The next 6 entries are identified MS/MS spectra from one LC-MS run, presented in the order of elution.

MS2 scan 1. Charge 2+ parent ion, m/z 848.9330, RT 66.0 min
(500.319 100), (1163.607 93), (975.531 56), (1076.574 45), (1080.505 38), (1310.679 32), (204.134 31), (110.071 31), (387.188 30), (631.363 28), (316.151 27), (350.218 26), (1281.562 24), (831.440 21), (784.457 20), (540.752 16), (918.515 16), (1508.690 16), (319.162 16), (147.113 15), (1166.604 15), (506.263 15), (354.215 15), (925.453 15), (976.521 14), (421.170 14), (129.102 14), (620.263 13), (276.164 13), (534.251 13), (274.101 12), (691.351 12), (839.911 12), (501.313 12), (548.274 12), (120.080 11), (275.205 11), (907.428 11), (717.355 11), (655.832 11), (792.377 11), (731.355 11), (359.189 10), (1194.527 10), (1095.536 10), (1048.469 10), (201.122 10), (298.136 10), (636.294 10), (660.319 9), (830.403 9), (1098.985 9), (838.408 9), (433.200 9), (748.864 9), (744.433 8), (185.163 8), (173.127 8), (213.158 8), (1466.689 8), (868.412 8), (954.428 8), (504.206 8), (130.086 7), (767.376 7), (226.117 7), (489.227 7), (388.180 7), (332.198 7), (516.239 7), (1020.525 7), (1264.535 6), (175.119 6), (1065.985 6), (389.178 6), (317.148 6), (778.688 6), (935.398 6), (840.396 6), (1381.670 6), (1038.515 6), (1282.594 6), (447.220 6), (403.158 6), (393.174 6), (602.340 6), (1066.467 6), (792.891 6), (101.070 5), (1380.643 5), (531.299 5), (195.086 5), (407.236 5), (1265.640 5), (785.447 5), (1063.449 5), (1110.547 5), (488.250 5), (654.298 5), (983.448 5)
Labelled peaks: 500.319 (y4), 1163.607 (y11), 975.531 (y9), 1076.574 (y10), 1310.679 (y12), 387.188 (b4), 631.363 (y5), 316.151 (b3), 918.515 (y8), 147.113 (y1), 506.263 (a5), 354.215 (internal-PQK), 421.170 (internal-SDAF), 129.102 (y1-H2O), 534.251 (b5), 274.101 (internal-SDA), 691.351 (y13++), 839.911 (prec-H2O++), 120.080 (imm. F), 275.205 (y2), 655.832 (y12++), 792.377 (y15++), 359.189 (a4), 201.122 (b2), 298.136 (b3-H2O), 748.864 (y14++), 744.433 (y6), 173.127 (a2), 130.086 (y1-NH3), 767.376 (b15-NH3++), 226.117 (internal-PQ), 516.239 (b5-H2O), 935.398 (b10-H2O), 393.174 (internal-FSTG), 101.070 (imm. Q)
Sequence: LSDAFSTGSSIMPQKK 0.99
Likely interfering peptide: LVHGSC(+57.02)LASIGAVSNPDHANINDGK, 3+, precursor 849.42. Ions: 204.134 (y2), 213.158 (b2), 319.162 (y3), 350.218 (b3), 433.200 (y4), 654.298 (b6), 925.453 (b9), 983.448 (y9), 1080.505 (y10), 1166.604 (b12), 1380.643 (y13)

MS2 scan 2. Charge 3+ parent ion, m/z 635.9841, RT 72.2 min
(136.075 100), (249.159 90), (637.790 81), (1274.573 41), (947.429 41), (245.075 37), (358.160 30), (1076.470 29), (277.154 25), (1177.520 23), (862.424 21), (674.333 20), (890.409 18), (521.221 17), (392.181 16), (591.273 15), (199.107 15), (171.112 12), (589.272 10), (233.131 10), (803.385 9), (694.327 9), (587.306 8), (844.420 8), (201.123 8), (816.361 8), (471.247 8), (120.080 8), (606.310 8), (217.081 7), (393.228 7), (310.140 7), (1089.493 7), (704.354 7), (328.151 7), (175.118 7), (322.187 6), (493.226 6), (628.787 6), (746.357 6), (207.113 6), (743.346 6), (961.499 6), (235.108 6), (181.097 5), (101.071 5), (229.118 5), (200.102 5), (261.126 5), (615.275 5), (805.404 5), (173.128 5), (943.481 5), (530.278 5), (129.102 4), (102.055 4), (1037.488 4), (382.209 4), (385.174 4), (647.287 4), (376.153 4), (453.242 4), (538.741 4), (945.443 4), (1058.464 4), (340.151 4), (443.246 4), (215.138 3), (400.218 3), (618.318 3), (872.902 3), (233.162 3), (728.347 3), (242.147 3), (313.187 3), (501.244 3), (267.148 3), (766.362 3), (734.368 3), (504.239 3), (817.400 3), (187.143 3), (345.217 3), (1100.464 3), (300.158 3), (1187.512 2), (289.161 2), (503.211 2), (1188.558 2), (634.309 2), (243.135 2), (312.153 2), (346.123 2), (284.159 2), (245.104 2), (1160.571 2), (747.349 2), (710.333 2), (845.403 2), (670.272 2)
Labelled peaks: 862.424 (y9), 591.273 (y6), 844.420 (y9-H2O), 201.123 (b2), 704.354 (y7), 746.357 (b7), 961.499 (y10), 101.071 (imm. Q), 805.404 (y8), 173.128 (a2), 943.481 (y10-H2O), 129.102 (y1-H2O), 102.055 (imm. E), 647.287 (b6), 945.443 (b9), 728.347 (b7-H2O), 504.239 (y5), 817.400 (b8), 284.159 (b3-H2O), 845.403 (y9-NH3)
Sequence: ISTSEEVAQVGTISANGDK 0.90
Likely interfering peptide: YLDELPTEGSESGHAFR, 3+, precursor 636.62. Ions: 175.118 (y1), 277.154 (b2), 322.187 (y2), 392.181 (b3), 521.221 (b4), 530.278 (y4), 587.306 (y5), 634.309 (b5), 674.333 (y6), 890.409 (y8), 947.429 (y9), 1076.470 (y10), 1177.520 (y11), 1274.573 (y12)

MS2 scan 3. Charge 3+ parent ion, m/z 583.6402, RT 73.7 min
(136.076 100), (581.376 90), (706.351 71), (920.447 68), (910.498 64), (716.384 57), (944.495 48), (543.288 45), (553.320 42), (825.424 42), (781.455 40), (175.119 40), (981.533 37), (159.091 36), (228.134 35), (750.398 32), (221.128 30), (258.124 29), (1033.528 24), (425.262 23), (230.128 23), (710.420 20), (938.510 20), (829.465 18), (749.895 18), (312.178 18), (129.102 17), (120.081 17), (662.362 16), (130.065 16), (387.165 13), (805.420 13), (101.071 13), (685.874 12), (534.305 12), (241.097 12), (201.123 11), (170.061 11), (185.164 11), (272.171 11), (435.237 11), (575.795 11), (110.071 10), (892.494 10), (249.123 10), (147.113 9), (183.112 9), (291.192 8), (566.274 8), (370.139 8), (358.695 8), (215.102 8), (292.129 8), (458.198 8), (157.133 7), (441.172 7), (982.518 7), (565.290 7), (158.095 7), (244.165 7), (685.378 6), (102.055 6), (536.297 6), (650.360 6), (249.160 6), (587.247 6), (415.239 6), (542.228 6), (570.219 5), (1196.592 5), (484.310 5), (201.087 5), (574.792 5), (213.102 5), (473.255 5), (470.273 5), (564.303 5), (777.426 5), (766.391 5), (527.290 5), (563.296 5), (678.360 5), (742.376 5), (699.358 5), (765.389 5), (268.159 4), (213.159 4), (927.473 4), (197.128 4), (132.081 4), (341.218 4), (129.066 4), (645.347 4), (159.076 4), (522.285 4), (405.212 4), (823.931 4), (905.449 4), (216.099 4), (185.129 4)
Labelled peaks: 136.076 (imm. Y), 706.351 (b6), 920.447 (b8), 716.384 (y5), 944.495 (y7), 543.288 (b5), 553.320 (y4), 175.119 (y1), 1033.528 (b9), 425.262 (y3), 829.465 (y6), 312.178 (y2), 805.420 (b7), 101.071 (imm. Q), 110.071 (imm. H), 358.695 (y5++), 536.297 (y4-NH3), 415.239 (y6++), 1196.592 (b10), 777.426 (a7), 678.360 (a6), 699.358 (y5-NH3), 927.473 (y7-NH3), 522.285 (y8++), 405.212 (internal-LYQ)
Sequence: RLGTDYVDLYQIHR 0.99
Likely interfering peptide: GAVIYQVYPR, 2+, precursor 583.32. Ions: 129.066 (b2), 228.134 (b3), 272.171 (y2), 341.218 (b4), 435.237 (y3), 534.305 (y4), 662.362 (y5), 825.424 (y6), 938.510 (y7)

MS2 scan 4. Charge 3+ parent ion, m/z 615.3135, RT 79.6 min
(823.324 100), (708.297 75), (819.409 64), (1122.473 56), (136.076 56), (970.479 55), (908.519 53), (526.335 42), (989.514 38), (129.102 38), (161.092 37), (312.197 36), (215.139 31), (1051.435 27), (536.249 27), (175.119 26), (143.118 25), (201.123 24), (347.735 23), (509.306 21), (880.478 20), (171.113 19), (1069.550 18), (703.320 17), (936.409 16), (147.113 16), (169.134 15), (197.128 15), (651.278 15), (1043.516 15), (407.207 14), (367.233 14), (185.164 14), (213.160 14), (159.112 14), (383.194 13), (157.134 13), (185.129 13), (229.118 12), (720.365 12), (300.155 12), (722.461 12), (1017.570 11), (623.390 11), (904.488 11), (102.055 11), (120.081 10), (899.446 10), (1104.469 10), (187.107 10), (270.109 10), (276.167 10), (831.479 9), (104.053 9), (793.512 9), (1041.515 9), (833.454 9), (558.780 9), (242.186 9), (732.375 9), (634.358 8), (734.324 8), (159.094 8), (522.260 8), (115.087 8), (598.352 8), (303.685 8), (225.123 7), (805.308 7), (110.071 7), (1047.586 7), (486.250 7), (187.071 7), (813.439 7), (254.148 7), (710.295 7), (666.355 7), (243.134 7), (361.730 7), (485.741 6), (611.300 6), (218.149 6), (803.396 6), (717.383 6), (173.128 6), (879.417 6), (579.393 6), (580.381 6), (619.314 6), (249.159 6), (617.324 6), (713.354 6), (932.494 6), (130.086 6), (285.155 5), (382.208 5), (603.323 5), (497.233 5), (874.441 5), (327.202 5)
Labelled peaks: 823.324 (y7), 708.297 (y6), 1122.473 (y10), 908.519 (b9), 526.335 (b5), 312.197 (b6++), 1051.435 (y9), 536.249 (y4), 175.119 (y1), 509.306 (b5-NH3), 936.409 (y8), 651.278 (y5), 407.207 (y3), 383.194 (internal-PVAD), 300.155 (internal-ADL), 722.461 (b7), 623.390 (b6), 102.055 (imm. E), 1104.469 (y10-H2O), 276.167 (y2), 104.053 (imm. M), 242.186 (b2), 303.685 (b6-NH3++), 805.308 (y7-H2O), 361.730 (b7++), 611.300 (internal-PVADLD), 285.155 (internal-VAN), 382.208 (internal-VANP)
Sequence: IKVANPVADLDGDEMTR 0.99

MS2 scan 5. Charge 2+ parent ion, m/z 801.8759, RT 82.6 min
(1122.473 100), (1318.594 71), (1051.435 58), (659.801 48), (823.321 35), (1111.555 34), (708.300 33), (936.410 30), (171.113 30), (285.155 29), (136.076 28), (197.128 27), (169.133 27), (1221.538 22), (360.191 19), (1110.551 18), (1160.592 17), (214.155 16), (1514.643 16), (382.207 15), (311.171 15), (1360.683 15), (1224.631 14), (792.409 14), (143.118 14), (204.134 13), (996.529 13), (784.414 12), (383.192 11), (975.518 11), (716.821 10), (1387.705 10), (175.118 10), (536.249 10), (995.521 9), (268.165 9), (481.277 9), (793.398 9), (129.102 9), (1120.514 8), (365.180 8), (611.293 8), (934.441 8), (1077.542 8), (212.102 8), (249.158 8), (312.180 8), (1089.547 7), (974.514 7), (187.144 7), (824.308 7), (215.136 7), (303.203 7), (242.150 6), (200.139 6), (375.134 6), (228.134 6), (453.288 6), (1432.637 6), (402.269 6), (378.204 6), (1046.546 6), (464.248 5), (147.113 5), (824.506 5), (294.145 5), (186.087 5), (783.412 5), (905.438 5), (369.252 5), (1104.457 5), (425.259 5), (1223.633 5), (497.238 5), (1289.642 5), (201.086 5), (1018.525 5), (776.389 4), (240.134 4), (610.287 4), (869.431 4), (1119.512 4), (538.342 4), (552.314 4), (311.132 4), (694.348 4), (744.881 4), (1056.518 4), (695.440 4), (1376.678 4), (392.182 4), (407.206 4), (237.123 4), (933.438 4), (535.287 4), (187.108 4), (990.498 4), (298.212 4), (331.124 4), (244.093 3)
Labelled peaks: 1122.473 (y10), 1318.594 (y12), 1051.435 (y9), 659.801 (y12++), 823.321 (y7), 708.300 (y6), 936.410 (y8), 171.113 (b2), 285.155 (b3), 197.128 (internal-PV), 169.133 (internal-PV-CO), 1221.538 (y11), 382.207 (b4), 311.171 (internal-NPV), 143.118 (a2), 383.192 (internal-PVAD), 716.821 (y13++), 175.118 (y1), 536.249 (y4), 268.165 (internal-PVA), 481.277 (b5), 365.180 (b4-NH3), 212.102 (internal-NP), 1432.637 (y13), 464.248 (b5-NH3), 186.087 (internal-AN), 1104.457 (y10-H2O), 552.314 (b6), 407.206 (y3), 535.287 (b6-NH3)
Sequence: VANPVADLDGDEMTR 0.99

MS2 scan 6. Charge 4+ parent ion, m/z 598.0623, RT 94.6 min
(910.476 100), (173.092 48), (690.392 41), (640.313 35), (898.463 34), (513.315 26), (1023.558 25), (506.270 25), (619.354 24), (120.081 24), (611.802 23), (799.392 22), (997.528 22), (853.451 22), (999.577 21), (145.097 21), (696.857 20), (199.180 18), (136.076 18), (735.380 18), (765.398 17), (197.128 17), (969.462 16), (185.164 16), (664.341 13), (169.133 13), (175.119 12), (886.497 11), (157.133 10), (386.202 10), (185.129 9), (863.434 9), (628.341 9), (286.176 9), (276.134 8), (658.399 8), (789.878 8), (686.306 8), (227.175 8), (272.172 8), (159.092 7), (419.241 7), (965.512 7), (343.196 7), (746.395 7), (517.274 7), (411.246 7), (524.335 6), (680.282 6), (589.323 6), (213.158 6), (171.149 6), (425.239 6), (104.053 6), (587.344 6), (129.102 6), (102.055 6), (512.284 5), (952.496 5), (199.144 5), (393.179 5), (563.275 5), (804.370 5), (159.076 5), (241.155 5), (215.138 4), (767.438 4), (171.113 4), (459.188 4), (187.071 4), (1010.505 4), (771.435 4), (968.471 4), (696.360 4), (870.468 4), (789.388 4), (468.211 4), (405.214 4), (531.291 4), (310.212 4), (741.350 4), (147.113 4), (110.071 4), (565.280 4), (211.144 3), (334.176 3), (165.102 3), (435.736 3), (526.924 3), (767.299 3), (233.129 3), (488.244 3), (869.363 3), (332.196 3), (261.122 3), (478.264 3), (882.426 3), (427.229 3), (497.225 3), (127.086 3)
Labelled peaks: 640.313 (y12++), 898.463 (b8), 513.315 (y5), 611.802 (y11++), 799.392 (b7), 997.528 (b9), 696.857 (y13++), 765.398 (y7), 175.119 (y1), 628.341 (y6), 686.306 (b6), 965.512 (y9), 746.395 (y14++), 102.055 (imm. E), 563.275 (y10++), 159.076 (a2), 187.071 (b2), 870.468 (a8), 110.071 (imm. H)
Sequence: GEDDRLIVVIGPC(+57.02)SIHDPVAAR 0.99
Likely interfering peptide: TAIGYALSFPR, 2+, precursor 598.32. Ions: 173.092 (b2), 272.172 (y2), 286.176 (b3), 343.196 (b4), 419.241 (y3), 506.270 (y4), 619.354 (y5), 690.392 (y6), 853.451 (y7), 910.476 (y8), 1023.558 (y9)

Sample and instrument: The proteins were cleaved with trypsin. Instrument: Orbitrap Exploris 480, HCD.